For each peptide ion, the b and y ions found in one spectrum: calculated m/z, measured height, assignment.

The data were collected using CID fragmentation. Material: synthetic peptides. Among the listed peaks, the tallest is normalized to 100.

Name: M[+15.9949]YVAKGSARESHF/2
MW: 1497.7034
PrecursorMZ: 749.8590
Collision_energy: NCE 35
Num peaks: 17
311.106 18 b2+
390.177 6 y3+
410.174 35 b3+
417.199 12 y7++
481.212 12 b4+
545.275 12 y10++
594.810 24 y11++
667.320 94 b12++
675.321 6 y5+
676.341 65 y12++
833.390 12 y7+
890.411 100 y8+
1018.506 29 y9+
1089.544 47 y10+
1109.541 12 b10+
1188.612 6 y11+
1196.573 6 b11+

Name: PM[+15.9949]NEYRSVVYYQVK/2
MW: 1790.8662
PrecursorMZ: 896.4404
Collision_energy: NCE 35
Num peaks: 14
537.303 22 y4+
628.292 22 b10++
700.366 33 y5+
709.824 22 b11++
774.396 100 y12++
799.435 11 y6+
807.345 11 b6+
823.388 33 b13++
993.446 22 b8+
1092.514 56 b9+
1255.578 33 b10+
1418.641 22 b11+
1546.699 22 b12+
1547.785 22 y12+

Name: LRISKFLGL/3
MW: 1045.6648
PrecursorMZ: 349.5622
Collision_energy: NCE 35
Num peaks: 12
132.102 6 y1+
189.123 5 y2+
235.658 1 b4++
270.192 4 b2+
383.277 1 b3+
389.247 2 y7++
429.782 17 b7++
449.276 5 y4+
458.292 100 b8++
467.298 3 y8++
470.309 3 b4+
577.371 1 y5+

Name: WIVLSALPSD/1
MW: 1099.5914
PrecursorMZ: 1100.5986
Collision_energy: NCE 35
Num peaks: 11
399.239 1 b3+
431.214 2 y4+
512.323 4 b4+
589.283 2 y6+
599.355 3 b5+
670.392 43 b6+
702.367 2 y7+
783.476 100 b7+
801.435 1 y8+
880.529 2 b8+
967.561 4 b9+

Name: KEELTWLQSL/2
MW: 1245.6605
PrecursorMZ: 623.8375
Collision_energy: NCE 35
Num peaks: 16
219.134 39 y2+
347.193 28 y3+
387.187 6 b3+
450.745 6 b7++
460.277 39 y4+
500.271 50 b4+
514.774 11 b8++
558.290 100 b9++
601.319 100 b5+
646.356 50 y5+
747.404 33 y6+
787.398 83 b6+
860.488 6 y7+
900.483 61 b7+
1028.541 100 b8+
1115.573 6 b9+

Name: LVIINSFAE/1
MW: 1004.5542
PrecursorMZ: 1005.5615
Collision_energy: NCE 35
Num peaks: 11
326.244 3 b3+
439.328 10 b4+
453.198 5 y4+
553.371 19 b5+
567.241 27 y5+
640.403 20 b6+
680.325 39 y6+
787.471 84 b7+
793.409 30 y7+
858.508 100 b8+
892.477 1 y8+

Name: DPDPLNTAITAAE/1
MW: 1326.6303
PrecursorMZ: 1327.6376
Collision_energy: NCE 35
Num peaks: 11
652.294 5 b6+
676.351 1 y7+
753.341 8 b7+
824.378 15 b8+
937.463 51 b9+
1000.531 12 y10+
1038.510 31 b10+
1109.547 90 b11+
1115.558 4 y11+
1180.584 100 b12+
1212.611 4 y12+

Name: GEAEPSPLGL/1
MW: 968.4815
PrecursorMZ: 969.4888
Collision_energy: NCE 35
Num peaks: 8
399.260 38 y4+
486.292 3 y5+
571.236 8 b6+
583.345 100 y6+
712.388 7 y7+
781.373 35 b8+
783.425 11 y8+
838.394 22 b9+

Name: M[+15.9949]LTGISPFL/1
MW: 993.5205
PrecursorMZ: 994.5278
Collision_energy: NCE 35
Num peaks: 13
279.170 2 y2+
362.174 4 b3+
376.223 38 y3+
419.196 8 b4+
463.255 77 y4+
532.280 38 b5+
576.339 3 y5+
619.312 100 b6+
633.361 12 y6+
716.365 10 b7+
734.408 55 y7+
847.492 2 y8+
863.433 56 b8+

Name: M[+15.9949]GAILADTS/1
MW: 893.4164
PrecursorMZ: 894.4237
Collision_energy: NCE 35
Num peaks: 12
276.101 3 b3+
322.124 2 y3+
389.185 17 b4+
393.162 2 y4+
502.269 31 b5+
506.246 12 y5+
573.307 46 b6+
619.330 13 y6+
688.333 85 b7+
690.367 3 y7+
747.388 3 y8+
789.381 100 b8+